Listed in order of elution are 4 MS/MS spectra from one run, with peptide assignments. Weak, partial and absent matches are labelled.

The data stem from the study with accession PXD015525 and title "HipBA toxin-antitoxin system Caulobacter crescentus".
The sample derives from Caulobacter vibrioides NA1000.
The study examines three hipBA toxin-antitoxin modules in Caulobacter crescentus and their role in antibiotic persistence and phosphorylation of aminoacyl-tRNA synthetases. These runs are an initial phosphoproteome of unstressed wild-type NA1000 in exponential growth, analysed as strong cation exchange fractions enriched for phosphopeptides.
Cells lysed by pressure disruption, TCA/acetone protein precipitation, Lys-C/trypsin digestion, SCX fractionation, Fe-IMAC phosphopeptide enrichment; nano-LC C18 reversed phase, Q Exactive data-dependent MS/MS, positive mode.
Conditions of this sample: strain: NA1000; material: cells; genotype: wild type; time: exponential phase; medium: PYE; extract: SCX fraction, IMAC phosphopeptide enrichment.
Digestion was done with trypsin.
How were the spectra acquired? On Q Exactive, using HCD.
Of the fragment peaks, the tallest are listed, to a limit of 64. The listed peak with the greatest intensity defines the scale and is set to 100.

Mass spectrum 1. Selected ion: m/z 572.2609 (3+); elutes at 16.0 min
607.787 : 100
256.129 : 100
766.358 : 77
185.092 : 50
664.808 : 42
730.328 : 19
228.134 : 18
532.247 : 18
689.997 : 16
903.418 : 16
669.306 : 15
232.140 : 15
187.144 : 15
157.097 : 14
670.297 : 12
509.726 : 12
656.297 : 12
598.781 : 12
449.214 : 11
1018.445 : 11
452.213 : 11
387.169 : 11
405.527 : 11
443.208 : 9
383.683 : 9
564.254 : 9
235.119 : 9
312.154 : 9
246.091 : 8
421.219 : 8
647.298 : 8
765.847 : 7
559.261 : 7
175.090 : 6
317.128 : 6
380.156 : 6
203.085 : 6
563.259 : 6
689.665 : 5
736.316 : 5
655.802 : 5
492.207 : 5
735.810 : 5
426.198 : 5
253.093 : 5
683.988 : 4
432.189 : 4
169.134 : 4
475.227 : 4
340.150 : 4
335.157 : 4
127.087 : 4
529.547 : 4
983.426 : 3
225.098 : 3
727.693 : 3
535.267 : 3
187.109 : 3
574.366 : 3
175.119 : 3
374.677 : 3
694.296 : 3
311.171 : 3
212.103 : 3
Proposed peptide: [+27.9949]-GVAMNPVDHPHGGGEGR
Assignment confidence: highly likely
Modifications: formylation on the N-terminus
Explained intensity: 82%
Bonds covered: 13 of 16
Source protein: Large ribosomal subunit protein uL2 (rplB, B8H4D7)
Peak assignments:
  607.787 y12^2+
  256.129 b3
  766.358 y8
  185.092 b2
  664.808 y13^2+
  730.328 y14^2+
  228.134 a3
  532.247 y6
  903.418 y9
  669.306 y7
  232.140 y2
  157.097 a2
  509.726 y10^2+
  656.297 y13-NH3^2+
  598.781 y12-H2O^2+
  449.214 internal PVDH
  1018.445 y10
  452.213 y9^2+
  387.169 b4
  443.208 y9-H2O^2+
  383.683 y8^2+
  235.119 internal HP
  312.154 internal PVD
  246.091 internal MN
  765.847 y15^2+
  559.261 y11^2+
  175.090 internal AM-CO
  317.128 internal AMN
  203.085 internal AM
  655.802 y13-H2O^2+
  426.198 internal NPVD
  253.093 internal DH
  475.227 y5
  335.157 y7^2+
  225.098 internal DH-CO
  175.119 y1
  374.677 y8-H2O^2+
  311.171 internal NPV
  212.103 internal NP

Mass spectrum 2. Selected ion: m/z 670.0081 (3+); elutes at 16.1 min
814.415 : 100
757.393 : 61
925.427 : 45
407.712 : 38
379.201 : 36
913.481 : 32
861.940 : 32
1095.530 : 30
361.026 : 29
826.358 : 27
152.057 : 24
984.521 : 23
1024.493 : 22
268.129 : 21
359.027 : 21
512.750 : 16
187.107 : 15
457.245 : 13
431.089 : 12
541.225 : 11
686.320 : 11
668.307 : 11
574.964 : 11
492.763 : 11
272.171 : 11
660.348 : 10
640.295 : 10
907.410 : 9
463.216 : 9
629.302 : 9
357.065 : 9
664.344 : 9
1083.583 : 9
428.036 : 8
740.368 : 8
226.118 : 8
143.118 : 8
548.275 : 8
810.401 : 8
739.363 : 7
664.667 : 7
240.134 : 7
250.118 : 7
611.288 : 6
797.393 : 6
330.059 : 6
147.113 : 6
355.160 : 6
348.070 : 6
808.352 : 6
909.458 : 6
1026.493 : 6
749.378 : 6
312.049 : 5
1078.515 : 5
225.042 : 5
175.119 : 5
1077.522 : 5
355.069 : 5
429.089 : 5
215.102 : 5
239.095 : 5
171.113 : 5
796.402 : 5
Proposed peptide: [+27.9949]-EKPQEGEVVAVGPGARNDK
Assignment confidence: more likely than not
Peak assignments:
  814.415 y8
  757.393 y7
  925.427 b8
  407.712 y8^2+
  379.201 y7^2+
  913.481 y9
  861.940 y17^2+
  1095.530 b10
  826.358 b7
  984.521 y10
  1024.493 b9
  268.129 b2-H2O
  512.750 b9^2+
  457.245 y9^2+
  541.225 internal PQEGE
  574.964 y17^3+
  492.763 y10^2+
  660.348 y6
  640.295 b5
  907.410 b8-H2O
  463.216 b8^2+
  1083.583 y11
  740.368 y7-NH3
  226.118 internal PQ
  143.118 internal VA-CO
  611.288 internal PGARND
  797.393 y8-NH3
  147.113 y1
  355.160 internal PQE
  808.352 b7-H2O
  749.378 y15^2+
  1077.522 b10-H2O
  171.113 internal VA
  796.402 y8-H2O

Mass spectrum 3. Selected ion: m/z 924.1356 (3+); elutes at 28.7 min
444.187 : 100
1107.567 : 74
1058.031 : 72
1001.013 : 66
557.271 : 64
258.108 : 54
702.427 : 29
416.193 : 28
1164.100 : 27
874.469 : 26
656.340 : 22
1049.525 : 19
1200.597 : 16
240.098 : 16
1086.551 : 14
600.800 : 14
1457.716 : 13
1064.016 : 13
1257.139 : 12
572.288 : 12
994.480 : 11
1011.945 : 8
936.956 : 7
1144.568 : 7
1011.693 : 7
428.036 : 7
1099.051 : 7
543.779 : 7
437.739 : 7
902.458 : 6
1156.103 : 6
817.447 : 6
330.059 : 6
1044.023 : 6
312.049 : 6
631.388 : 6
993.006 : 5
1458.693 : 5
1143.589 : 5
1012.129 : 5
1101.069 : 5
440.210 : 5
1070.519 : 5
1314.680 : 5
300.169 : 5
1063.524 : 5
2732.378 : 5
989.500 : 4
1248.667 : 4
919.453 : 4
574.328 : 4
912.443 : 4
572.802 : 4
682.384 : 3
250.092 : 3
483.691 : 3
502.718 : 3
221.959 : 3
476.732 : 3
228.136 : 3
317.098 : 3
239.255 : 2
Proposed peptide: [+27.9949]-TQWLVNPTGRFEIGGPDGDAGLTGRK
Assignment confidence: highly likely
Modifications: formylation on the N-terminus
Explained intensity: 80%
Bonds covered: 14 of 25
Source protein: Methionine adenosyltransferase (metK, A0A0H3C5U2)
Peak assignments:
  444.187 b3
  1107.567 y22^2+
  1058.031 y21^2+
  1001.013 y20^2+
  557.271 b4
  258.108 b2
  702.427 y7
  416.193 a3
  1164.100 y23^2+
  874.469 y9
  656.340 b5
  1049.525 y21-NH3^2+
  1200.597 y13
  240.098 b2-H2O
  1086.551 y11
  600.800 y13^2+
  1457.716 b12
  1257.139 y24^2+
  572.288 y12^2+
  1099.051 y22-NH3^2+
  543.779 y11^2+
  437.739 y9^2+
  817.447 y8
  631.388 y6
  300.169 internal WL
  989.500 y10
  228.136 internal IGG

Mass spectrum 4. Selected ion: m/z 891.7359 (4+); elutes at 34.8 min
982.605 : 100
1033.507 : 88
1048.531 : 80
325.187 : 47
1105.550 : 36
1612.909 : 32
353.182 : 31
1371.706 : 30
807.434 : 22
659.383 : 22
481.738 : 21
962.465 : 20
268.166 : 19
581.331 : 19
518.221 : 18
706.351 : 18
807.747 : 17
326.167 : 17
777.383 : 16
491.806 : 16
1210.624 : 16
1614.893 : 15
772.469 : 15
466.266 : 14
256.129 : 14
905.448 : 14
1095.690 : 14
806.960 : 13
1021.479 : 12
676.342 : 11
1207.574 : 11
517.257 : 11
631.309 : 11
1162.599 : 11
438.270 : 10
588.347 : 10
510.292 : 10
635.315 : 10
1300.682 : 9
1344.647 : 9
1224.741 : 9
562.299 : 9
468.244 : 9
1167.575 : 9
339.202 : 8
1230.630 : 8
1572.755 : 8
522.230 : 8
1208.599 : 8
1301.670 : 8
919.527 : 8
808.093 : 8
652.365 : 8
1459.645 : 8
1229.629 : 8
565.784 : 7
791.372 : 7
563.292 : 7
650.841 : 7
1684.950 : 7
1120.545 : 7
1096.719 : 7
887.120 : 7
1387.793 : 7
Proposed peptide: [+27.9949]-GALDHLAAQGAPVAAPDIIAAPGAYELPLIAQTLAR
Assignment confidence: about even
Peak assignments:
  982.605 y9
  1033.507 b11
  325.187 internal GAPV
  1612.909 y15
  1371.706 b15
  659.383 y6
  481.738 b10^2+
  962.465 b10
  268.166 internal APV
  581.331 internal PDIIAA
  706.351 b7
  777.383 b8
  491.806 y9^2+
  772.469 y7
  905.448 b9
  1095.690 y10
  806.960 y15^2+
  517.257 b11^2+
  631.309 internal PGAYEL
  588.347 y5
  510.292 internal PDIIA
  635.315 b6
  1224.741 y11
  339.202 internal APVA
  1230.630 b13 M+1
  522.230 b5
  1229.629 b13
  565.784 b12^2+
  650.841 b14^2+
  1387.793 y12